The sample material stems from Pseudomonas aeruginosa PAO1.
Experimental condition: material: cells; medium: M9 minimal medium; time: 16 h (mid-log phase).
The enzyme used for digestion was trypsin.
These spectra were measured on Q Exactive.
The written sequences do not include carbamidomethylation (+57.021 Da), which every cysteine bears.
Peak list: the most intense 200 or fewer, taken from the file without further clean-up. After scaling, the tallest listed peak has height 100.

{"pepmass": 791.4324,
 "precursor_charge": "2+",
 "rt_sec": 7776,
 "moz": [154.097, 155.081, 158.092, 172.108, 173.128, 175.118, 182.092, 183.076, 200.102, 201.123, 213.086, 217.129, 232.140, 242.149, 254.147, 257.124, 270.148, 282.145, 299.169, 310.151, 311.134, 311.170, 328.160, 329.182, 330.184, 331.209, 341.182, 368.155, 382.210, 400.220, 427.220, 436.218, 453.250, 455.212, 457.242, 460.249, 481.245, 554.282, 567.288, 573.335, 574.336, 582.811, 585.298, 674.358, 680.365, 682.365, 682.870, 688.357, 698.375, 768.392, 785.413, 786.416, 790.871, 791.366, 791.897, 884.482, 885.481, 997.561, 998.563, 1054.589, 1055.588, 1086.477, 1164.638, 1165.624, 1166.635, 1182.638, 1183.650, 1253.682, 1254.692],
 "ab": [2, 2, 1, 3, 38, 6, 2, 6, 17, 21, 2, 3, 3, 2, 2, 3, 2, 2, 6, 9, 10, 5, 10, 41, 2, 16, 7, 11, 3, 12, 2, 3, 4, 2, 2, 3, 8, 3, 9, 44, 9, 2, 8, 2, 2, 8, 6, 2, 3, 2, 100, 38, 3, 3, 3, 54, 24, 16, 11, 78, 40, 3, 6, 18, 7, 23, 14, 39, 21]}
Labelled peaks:
  785.413 y7
  1054.589 y10
  884.482 y8
  573.335 y5
  329.182 b3
  1055.588 y10 iso1
  1253.682 y12
  173.128 a2
  786.416 y7 iso1
  885.481 y8 iso1
  1182.638 y11
  1254.692 y12 iso1
  201.123 b2
  1165.624 y11-NH3
  200.102 int. QA
  997.561 y9
  331.209 y3
  1183.650 y11 iso1
  400.220 b4
  998.563 y9 iso1
  328.160 int. QAQ
  574.336 y5 iso1
  567.288 b6-H2O
  585.298 b6
  682.365 y13-H2O++
  1166.635 y11-NH3 iso1
  1164.638 y11-H2O
  682.870 y13-H2O++ iso1
  299.169 int. QGI
  175.118 y1
  311.170 b3-H2O
  232.140 y2
  460.249 y4
  382.210 b4-H2O
  257.124 int. AQG
  554.282 int. PDIEV
  172.108 int. QA-CO
  698.375 b7
  688.357 y6
  680.365 b7-H2O
  768.392 y7-NH3
  455.212 int. PDIE
  330.184 b3 iso1
  242.149 int. IQ
  213.086 int. PD
  158.092 y1-NH3
ID: SIQAQGIVPDIEVGR
ID confidence: almost certain
Alternatives: none close
Elemental formula: C68H116N20O23; Calculated mass: 1580.8522 Da; Matched intensity: 90%; Source protein: Probable carboxyl-terminal protease (PA5134, Q9HU50)